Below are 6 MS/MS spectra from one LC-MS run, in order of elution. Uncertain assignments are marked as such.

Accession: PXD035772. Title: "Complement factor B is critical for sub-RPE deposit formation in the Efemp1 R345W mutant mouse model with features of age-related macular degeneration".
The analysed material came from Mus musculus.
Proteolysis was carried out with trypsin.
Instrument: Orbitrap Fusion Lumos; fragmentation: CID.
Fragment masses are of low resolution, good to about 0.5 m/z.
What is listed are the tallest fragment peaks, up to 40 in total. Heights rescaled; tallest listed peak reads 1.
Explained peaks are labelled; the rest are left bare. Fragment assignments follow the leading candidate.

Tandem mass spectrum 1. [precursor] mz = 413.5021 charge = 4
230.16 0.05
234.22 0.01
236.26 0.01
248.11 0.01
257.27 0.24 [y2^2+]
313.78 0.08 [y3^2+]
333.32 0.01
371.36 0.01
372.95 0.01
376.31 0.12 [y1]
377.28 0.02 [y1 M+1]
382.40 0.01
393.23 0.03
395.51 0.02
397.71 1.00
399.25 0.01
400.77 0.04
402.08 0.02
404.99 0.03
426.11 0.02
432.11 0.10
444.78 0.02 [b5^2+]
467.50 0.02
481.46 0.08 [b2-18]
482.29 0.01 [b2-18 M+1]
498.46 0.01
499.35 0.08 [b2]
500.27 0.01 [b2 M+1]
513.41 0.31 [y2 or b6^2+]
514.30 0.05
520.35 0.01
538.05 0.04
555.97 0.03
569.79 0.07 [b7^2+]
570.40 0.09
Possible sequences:
* [TMT6plex]-RILM[Oxidation]EHIHK[TMT6plex] (0.99)

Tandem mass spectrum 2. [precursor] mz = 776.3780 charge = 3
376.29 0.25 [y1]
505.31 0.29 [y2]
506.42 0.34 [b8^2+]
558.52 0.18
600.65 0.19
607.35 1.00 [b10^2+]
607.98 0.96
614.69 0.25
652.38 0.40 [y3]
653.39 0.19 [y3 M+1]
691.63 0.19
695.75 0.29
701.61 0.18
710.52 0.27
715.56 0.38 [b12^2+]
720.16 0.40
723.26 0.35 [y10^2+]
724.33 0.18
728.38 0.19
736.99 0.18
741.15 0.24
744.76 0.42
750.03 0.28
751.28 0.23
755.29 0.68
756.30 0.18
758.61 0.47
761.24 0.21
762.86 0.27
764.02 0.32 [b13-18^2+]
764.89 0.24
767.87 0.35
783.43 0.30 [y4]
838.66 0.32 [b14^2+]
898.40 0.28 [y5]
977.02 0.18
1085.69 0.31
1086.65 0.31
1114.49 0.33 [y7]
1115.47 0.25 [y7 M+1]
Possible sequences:
* [TMT6plex]-REGPVGGESDSEDMFEK[TMT6plex] (0.99)

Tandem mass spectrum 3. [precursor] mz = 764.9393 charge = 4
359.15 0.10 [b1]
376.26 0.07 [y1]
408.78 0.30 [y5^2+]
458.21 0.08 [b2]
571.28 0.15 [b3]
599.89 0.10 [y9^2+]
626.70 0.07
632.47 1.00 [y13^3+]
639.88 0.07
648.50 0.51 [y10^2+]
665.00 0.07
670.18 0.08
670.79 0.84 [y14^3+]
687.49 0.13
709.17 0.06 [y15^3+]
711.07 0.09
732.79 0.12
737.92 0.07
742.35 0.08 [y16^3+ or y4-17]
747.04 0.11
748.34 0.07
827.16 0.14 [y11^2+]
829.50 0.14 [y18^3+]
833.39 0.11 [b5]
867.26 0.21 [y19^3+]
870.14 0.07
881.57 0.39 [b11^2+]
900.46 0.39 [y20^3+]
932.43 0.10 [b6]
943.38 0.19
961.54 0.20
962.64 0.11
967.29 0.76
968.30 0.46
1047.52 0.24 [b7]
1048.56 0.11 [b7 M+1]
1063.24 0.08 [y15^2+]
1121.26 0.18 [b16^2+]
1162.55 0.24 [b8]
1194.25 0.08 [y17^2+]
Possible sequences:
* [TMT6plex]-EVIVYVDDNQK[TMT6plex]PPVGEGLNRK[TMT6plex] (0.99)

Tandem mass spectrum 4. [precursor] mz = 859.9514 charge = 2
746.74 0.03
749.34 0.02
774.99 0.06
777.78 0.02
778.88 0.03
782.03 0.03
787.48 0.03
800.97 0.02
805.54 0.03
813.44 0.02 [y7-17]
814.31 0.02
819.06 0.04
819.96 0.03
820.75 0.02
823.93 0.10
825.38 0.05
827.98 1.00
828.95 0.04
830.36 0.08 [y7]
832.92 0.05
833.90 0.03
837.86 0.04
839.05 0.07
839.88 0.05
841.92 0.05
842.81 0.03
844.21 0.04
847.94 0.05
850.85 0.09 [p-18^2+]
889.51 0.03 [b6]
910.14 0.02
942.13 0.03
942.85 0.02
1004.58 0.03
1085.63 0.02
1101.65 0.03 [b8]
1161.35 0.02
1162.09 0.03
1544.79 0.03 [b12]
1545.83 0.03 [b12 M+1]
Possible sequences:
* [TMT6plex]-M[Oxidation]GVIQDVLGEEQR (0.90)

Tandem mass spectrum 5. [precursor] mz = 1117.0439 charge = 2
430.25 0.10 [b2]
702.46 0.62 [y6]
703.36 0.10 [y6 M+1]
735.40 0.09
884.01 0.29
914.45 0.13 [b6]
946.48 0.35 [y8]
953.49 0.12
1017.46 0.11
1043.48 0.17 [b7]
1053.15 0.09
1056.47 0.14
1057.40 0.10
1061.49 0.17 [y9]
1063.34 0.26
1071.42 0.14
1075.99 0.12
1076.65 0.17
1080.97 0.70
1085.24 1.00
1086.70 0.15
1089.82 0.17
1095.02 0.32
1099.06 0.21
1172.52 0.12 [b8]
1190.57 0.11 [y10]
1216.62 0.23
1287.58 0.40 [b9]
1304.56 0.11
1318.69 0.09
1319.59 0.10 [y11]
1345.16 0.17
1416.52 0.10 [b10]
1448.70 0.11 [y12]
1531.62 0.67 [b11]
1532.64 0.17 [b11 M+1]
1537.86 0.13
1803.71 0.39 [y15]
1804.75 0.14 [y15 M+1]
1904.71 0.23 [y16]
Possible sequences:
* [TMT6plex]-VTPEEEEEDEDGIIMIR (0.99)

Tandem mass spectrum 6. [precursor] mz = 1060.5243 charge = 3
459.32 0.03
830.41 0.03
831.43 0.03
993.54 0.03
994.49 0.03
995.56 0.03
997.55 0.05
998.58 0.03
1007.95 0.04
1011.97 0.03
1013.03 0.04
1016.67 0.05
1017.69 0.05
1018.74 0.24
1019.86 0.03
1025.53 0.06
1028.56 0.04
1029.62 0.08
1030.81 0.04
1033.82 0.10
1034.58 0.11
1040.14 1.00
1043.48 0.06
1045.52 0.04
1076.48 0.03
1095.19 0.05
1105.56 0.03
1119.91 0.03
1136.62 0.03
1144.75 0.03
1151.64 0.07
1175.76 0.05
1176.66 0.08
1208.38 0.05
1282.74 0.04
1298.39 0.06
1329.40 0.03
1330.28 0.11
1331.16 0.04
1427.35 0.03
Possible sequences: no confident match